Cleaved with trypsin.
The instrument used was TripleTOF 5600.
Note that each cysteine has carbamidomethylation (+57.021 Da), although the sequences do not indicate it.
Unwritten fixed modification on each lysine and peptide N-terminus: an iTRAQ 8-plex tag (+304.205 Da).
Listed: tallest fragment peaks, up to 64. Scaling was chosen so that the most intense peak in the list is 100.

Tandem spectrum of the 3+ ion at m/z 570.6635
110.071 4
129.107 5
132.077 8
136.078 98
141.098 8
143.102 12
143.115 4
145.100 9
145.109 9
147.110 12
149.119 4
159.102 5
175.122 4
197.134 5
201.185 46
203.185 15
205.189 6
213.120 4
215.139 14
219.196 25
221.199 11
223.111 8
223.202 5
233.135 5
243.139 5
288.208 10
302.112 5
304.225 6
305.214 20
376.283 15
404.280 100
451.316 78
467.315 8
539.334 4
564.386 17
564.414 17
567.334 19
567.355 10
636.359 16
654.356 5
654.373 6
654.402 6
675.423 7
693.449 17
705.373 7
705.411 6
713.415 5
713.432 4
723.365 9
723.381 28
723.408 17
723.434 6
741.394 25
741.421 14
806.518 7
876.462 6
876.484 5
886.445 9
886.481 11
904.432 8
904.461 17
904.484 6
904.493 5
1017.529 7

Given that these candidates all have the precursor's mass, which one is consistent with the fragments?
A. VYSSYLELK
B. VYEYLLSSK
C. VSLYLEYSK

Candidate A. Compare the matched b and y ions: 9 for A, 3 for B and 2 for C.

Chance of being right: 0.99
Identified fragments:
136.078  immonium Y
305.214  intact tag
376.283  a1+
404.280  b1+
451.316  y1+
564.414  y2+
567.355  b2+
636.359  b3-H2O+
654.373  b3+
675.423  y3-H2O+
693.449  y3+
713.415  a4+
723.408  b4-H2O+
741.421  b4+
806.518  y4+
886.445  b5-H2O+
904.461  b5+